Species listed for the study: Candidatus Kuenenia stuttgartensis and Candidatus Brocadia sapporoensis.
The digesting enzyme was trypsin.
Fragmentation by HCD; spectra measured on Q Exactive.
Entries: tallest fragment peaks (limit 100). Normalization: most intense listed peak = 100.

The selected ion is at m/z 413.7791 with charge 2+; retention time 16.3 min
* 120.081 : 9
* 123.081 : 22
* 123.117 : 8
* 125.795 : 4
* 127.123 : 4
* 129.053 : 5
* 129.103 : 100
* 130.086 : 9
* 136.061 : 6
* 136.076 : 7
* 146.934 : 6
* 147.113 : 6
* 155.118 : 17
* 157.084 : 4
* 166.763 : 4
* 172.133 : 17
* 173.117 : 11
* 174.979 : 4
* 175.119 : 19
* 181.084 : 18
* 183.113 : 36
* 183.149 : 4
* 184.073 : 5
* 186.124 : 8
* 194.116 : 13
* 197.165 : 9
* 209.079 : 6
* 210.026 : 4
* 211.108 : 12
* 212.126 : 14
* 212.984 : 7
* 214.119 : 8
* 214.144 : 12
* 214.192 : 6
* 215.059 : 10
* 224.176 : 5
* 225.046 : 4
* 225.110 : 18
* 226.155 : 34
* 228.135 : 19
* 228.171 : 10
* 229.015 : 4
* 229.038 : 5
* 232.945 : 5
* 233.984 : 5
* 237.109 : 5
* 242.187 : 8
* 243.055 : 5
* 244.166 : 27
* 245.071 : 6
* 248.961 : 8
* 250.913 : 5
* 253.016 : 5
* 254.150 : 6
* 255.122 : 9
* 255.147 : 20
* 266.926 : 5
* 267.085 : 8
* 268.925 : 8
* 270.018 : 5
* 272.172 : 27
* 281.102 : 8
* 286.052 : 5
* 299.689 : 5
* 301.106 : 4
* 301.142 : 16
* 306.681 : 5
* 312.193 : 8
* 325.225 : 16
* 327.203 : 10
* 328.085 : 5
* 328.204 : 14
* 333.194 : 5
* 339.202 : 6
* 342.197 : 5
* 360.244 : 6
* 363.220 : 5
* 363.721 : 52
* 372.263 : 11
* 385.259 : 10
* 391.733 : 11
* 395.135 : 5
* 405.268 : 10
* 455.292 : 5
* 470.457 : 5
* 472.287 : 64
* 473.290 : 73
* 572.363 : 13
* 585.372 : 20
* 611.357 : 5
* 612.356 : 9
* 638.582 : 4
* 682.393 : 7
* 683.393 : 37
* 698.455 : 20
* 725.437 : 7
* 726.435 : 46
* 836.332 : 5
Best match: KLNVKPK
Assignment confidence: tentative, 50%
Observed mass: 825.544 Da
Explained peaks: 129.10 y1-H2O+, 130.09 y1-NH3+, 147.11 y1+, 214.19 a2+, 224.18 b2-H2O+, 226.16 y2-H2O+, 242.19 b2+, 244.17 y2+, 339.20 b3-NH3+, 372.26 y3+, 405.27 precursor-NH3++, 585.37 y5+, 698.46 y6+